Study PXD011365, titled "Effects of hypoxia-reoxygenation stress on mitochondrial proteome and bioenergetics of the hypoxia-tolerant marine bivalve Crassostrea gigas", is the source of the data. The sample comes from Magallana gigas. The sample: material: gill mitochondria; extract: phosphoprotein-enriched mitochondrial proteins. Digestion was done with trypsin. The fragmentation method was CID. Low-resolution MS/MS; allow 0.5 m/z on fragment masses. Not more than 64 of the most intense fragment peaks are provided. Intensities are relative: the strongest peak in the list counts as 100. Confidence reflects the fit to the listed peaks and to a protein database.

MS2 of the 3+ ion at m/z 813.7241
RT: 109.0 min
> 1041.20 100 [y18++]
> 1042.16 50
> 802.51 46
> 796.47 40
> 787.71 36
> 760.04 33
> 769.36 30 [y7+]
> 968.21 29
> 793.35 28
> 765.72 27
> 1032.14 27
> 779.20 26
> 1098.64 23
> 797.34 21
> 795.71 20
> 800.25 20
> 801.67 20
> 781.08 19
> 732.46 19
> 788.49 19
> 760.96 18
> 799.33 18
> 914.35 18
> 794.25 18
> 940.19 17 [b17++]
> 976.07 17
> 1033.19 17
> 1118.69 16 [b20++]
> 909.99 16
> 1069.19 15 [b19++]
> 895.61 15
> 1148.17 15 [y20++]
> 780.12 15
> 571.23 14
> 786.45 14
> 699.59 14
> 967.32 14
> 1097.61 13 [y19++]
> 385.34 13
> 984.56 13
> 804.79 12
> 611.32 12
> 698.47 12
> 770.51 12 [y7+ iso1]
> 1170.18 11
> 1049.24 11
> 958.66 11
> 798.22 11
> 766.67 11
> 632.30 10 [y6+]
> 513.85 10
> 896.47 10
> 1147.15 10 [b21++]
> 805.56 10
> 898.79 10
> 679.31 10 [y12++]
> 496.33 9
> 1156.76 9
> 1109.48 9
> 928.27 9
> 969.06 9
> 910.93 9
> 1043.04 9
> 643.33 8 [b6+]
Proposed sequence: SGTIFDNILVTDDEKHAEEVGK and a sodium ion in place of a proton (+21.982 Da), position not fixed by the fragments
Confidence: 90%
Other candidates: none
Measured neutral mass: 2438.150 Da